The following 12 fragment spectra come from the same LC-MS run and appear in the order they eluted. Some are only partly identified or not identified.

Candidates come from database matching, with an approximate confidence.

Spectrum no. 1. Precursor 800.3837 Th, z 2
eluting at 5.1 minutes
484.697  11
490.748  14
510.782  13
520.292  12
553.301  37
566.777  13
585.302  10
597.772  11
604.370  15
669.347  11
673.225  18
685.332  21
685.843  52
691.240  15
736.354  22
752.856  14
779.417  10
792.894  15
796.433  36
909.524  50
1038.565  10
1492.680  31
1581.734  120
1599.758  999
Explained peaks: y8-H2O++ = 510.782, b6-H2O = 673.225, y11++ = 685.332, b6 = 691.240, y6-NH3 = 779.417, y6 = 796.433, y7 = 909.524, y8 = 1038.565, precursor = 1599.758
Call: ETSDEEIKDLHQR [high]
Monoisotopic mass: 1598.7536 Da; From protein: Epoxide hydrolase 1 (Ephx1, Q9D379)

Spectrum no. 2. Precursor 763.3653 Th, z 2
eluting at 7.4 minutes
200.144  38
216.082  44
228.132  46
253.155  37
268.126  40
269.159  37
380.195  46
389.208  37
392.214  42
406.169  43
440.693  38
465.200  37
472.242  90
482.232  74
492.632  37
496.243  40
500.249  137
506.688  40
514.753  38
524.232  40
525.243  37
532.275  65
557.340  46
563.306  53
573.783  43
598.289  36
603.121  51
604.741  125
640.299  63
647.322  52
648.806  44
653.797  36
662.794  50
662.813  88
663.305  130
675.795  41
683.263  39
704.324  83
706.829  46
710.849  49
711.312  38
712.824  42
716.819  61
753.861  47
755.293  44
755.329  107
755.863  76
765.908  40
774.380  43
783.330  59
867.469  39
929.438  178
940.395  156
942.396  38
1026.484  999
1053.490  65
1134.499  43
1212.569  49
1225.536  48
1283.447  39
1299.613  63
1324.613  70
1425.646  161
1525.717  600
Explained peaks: y4 = 392.214, b5 = 472.242, y13-H2O++ = 653.797, y13++ = 662.813, y14-H2O++ = 704.324, precursor-H2O++ = 753.861, b9-H2O = 929.438, y9 = 940.395, y10 = 1053.490, y12 = 1225.536, y13 = 1324.613, y14 = 1425.646
Call: VTVGDITC[Carbamidomethyl]TGEGTSK as its M+1 isotope [low]; else [Carbamidomethyl]-GLSGQPPEGC[Carbamidomethyl]EIPK [very low]

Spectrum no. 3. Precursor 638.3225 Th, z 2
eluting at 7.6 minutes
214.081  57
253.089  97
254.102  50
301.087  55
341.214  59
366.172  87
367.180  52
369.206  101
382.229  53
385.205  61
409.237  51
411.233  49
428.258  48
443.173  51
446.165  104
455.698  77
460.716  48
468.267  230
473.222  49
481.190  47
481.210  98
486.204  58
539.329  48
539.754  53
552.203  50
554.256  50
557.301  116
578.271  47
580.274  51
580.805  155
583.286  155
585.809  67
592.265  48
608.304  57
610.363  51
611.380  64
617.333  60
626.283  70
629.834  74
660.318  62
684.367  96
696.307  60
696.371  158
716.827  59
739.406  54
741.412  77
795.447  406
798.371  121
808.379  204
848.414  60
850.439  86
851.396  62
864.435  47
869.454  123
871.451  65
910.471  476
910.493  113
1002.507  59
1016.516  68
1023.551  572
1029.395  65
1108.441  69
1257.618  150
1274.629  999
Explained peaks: b2 = 253.089, b3 = 366.172, y2 = 369.206, y3 = 468.267, b4 = 481.210, b5 = 580.274, y9++ = 580.805, y4 = 583.286, y5 = 696.371, y6 = 795.447, b7 = 808.379, y7 = 910.471, y8 = 1023.551
Call: DHLDVLDVH[Carbamidomethyl]R [moderate]

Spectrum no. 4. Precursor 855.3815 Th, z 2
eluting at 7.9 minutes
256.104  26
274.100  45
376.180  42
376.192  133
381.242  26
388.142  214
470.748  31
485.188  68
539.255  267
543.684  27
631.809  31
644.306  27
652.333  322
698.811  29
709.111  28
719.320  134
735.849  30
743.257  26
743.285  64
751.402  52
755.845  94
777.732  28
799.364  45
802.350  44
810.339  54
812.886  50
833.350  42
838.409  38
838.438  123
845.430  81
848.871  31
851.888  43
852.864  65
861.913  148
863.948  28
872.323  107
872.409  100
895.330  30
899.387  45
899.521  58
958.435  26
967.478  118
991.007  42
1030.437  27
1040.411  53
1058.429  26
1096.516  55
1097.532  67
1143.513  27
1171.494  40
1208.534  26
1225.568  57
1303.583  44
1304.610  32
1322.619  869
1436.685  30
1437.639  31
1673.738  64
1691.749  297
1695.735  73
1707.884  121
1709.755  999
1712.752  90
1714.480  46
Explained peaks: int(SAD) = 274.100, y3 = 376.192, b4 = 388.142, b5 = 485.188, y4 = 539.255, y5 = 652.333, y12++ = 719.320, b7 = 743.285, y6 = 751.402, y7 = 838.438, b8 = 872.323, y8 = 967.478, b10-H2O = 1040.411, b10 = 1058.429, y9 = 1096.516, a11 = 1143.513, b11 = 1171.494, y10-NH3 = 1208.534, y10 = 1225.568, y11-H2O = 1304.610, y11 = 1322.619, y12 = 1437.639, precursor = 1709.755
Call: [Carbamidomethyl]-GSADPEEESVLYSNR [moderate]

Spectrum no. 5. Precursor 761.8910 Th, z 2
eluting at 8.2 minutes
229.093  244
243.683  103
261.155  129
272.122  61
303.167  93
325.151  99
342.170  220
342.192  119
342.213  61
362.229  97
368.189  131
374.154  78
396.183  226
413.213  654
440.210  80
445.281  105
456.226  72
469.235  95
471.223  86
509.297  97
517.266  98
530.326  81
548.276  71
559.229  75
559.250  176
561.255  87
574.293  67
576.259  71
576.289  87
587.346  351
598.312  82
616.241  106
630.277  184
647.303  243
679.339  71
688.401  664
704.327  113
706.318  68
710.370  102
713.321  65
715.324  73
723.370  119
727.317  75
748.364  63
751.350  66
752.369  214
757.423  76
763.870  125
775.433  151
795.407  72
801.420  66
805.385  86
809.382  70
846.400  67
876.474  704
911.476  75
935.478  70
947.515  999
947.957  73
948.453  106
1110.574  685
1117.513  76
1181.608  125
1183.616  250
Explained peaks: b2 = 229.093, y2 = 261.155, b3-NH3 = 325.151, y3-H2O = 342.213, b4-NH3 = 396.183, b4 = 413.213, y5 = 530.326, b5-NH3 = 559.250, y6 = 587.346, b6-NH3 = 630.277, b6 = 647.303, y7 = 688.401, b7 = 748.364, y8-H2O = 757.423, y8 = 775.433, y9 = 876.474, y10 = 947.515, y11 = 1110.574, y12 = 1181.608
Call: [Carbamidomethyl]-GNLAYATSTGGIVNK [moderate]

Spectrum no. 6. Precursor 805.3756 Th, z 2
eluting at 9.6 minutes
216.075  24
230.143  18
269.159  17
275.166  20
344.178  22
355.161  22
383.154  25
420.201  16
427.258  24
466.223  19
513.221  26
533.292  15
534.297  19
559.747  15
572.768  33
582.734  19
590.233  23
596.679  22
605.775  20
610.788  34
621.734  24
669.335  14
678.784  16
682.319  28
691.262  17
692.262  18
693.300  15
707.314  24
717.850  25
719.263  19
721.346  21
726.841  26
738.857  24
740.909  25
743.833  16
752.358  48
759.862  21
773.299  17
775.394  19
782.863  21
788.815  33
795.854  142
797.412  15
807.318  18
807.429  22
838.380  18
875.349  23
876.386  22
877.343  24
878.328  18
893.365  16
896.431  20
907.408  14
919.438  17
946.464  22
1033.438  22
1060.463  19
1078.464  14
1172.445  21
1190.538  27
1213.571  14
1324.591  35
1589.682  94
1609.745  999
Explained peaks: b2-H2O = 269.159, y4 = 420.201, y5 = 533.292, b5 = 691.262, b6 = 877.343, b9 = 1190.538, precursor = 1609.745
Call: [Carbamidomethyl]-TKC[Carbamidomethyl]DEWSIISEGK [very low]; else TKC[Carbamidomethyl]D[Carbamidomethyl]EWSIISEGK [very low]; else TKC[Carbamidomethyl]DE[Carbamidomethyl]WSIISEGK [very low]

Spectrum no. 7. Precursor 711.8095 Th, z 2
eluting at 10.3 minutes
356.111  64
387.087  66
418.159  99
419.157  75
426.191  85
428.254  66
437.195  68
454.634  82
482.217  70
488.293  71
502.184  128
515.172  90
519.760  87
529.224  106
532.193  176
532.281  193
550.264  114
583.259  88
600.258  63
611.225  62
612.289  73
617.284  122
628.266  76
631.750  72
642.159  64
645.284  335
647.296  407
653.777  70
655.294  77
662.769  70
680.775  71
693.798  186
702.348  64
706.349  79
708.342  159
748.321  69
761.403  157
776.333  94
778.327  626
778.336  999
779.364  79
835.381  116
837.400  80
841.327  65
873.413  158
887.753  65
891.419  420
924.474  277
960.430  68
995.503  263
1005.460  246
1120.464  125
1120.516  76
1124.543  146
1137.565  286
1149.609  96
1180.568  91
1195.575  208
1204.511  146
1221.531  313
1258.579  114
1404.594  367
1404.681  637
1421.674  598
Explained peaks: b4 = 418.159, b5-NH3 = 515.172, b5 = 532.193, y4 = 532.281, a6 = 617.284, b6-NH3 = 628.266, b6 = 645.284, y5 = 647.296, a7 = 748.321, b7 = 776.333, y6 = 778.336, y7-H2O = 873.413, y7 = 891.419, y8 = 1005.460, y10-NH3 = 1204.511, y10 = 1221.531
Call: [Carbamidomethyl]-GSTDNLMDDIER [low]

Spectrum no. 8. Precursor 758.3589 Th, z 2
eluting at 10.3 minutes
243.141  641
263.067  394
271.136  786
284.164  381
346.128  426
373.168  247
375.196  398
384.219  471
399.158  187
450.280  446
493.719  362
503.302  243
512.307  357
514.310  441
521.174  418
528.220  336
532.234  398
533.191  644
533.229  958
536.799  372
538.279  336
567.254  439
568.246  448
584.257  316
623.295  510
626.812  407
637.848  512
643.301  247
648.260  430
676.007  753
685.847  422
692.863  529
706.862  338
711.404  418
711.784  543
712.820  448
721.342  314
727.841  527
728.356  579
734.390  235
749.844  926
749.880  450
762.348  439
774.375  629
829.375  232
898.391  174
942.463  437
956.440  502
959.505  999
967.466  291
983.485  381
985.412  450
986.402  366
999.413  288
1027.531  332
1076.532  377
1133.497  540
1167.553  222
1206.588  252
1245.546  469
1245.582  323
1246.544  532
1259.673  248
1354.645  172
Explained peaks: a2 = 243.141, b2 = 271.136, b3 = 384.219, y4 = 533.229, y10++ = 623.295, y5 = 648.260, precursor-NH3++ = 749.844, y7 = 898.391, b8 = 983.485, y8 = 985.412, y10 = 1245.582
Call: [Carbamidomethyl]-NVLFSHLDDNER [very low]

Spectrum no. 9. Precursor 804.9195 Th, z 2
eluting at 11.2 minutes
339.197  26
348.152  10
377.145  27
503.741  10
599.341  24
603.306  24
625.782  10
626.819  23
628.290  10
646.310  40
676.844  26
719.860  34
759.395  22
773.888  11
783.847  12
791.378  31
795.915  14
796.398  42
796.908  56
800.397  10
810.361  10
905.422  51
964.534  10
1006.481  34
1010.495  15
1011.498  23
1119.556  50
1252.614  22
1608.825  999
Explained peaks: b3-H2O = 339.197, b5 = 599.341, y11++ = 626.819, y6-H2O = 628.290, y6 = 646.310, y13++ = 719.860, y7 = 759.395, precursor-H2O++ = 795.915, precursor-NH3++ = 796.398, y9 = 1010.495, y11 = 1252.614, precursor = 1608.825
Call: [Carbamidomethyl]-LSVIENHLGDLEGR [low]

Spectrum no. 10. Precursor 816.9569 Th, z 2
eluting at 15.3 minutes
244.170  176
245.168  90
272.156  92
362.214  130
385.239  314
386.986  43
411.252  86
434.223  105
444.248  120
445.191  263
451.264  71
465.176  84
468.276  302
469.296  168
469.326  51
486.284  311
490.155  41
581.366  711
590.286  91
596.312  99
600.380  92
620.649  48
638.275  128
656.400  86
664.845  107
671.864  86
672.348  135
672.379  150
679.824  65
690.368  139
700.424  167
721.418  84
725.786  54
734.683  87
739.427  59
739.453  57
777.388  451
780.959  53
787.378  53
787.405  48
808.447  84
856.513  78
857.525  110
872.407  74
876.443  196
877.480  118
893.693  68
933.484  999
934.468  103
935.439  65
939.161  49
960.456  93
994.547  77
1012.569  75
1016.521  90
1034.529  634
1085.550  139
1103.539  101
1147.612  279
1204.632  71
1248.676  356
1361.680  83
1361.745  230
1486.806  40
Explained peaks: a2 = 244.170, b2 = 272.156, b3 = 385.239, int(SLED) = 445.191, b4-H2O = 468.276, b4 = 486.284, b5-H2O = 581.366, y6-H2O = 672.348, y13-H2O++ = 672.379, y6 = 690.368, b6 = 700.424, b7-H2O = 739.427, y7 = 777.388, precursor-NH3++ = 808.447, b8 = 856.513, y9 = 933.484, b10-H2O = 1012.569, y10-H2O = 1016.521, y10 = 1034.529, y11 = 1147.612, y12 = 1248.676, y13 = 1361.745, b14 = 1486.806
Call: [Carbamidomethyl]-TILTLTGVSSLEDVK [moderate]

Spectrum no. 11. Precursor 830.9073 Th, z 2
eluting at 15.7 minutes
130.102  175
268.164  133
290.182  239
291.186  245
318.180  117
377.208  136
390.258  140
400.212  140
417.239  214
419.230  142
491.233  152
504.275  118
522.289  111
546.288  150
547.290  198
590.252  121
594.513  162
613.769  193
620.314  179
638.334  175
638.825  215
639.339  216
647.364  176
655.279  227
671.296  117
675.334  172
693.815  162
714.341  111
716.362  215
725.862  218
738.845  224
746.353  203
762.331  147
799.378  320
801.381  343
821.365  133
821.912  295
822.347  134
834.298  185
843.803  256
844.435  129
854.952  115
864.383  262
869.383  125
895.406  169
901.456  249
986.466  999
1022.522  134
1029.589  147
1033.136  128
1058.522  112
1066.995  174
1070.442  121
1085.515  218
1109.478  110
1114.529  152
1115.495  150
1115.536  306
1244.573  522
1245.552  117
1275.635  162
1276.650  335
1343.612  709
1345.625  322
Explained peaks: a2 = 290.182, b2 = 318.180, b3 = 417.239, y4-H2O = 504.275, y4 = 522.289, b4 = 546.288, y10-H2O++ = 613.769, b5 = 675.334, precursor-H2O++ = 821.912, y8 = 986.466, y9 = 1115.536, y10 = 1244.573, y11 = 1343.612
Call: [Carbamidomethyl]-IFVEESVYDEFVK [low]

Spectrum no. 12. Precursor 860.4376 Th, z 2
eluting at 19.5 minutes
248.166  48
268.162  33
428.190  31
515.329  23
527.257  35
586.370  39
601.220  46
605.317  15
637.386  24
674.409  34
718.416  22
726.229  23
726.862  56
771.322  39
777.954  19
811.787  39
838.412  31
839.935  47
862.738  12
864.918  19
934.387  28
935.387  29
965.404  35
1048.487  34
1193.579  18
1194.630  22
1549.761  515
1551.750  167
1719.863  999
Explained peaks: b2 = 268.162, b3 = 428.190, y4 = 515.329, b4 = 527.257, y5 = 586.370, int(PC[Carbamidomethyl]VED) = 601.220, y12++ = 726.862, b6 = 771.322, b7 = 934.387, b7 iso1 = 935.387, y10 = 1193.579, y13 = 1549.761, precursor = 1719.863
Call: [Carbamidomethyl]-LPC[Carbamidomethyl]VEDYLSAILNR [high]
Monoisotopic mass: 1718.8662 Da; From protein: Albumin (Alb, P07724)

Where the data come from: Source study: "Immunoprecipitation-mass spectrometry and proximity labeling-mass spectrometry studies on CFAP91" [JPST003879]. The specimen is from Mus musculus. Conditions of this sample: method: nanoLC-MS/MS, timsTOF Pro. Enzyme used for proteolysis: trypsin.